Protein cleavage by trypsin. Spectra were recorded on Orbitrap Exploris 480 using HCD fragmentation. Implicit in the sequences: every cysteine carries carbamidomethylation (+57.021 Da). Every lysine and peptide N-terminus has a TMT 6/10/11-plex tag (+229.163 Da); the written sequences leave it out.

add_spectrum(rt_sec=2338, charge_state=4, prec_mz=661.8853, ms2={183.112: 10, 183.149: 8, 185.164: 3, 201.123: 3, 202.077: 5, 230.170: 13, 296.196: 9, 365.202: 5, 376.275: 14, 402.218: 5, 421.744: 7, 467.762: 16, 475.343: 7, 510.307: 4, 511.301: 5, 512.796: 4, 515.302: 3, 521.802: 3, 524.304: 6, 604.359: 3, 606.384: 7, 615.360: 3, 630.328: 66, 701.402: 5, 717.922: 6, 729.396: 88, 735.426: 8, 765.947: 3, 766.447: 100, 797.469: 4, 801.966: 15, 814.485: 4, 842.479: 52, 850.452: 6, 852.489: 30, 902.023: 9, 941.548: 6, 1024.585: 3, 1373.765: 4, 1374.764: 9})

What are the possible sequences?
GDIDVLVTAPINKDEMVK
Probability: 99%

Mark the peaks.
183.112 VT-H2O internal, 201.123 VT internal, 230.170 intact tag, 376.275 y1, 402.218 b2, 475.343 y2, 511.301 y9 3+, 515.302 b3, 604.359 y6 2+, 606.384 y3, 630.328 b4, 701.402 a5, 717.922 y8 2+, 729.396 b5, 735.426 y4, 766.447 y9 2+, 797.469 PINKD internal, 801.966 y10 2+, 814.485 a6, 842.479 b6, 850.452 y5, 852.489 y11 2+, 902.023 y12 2+, 941.548 b7, 1024.585 b8-H2O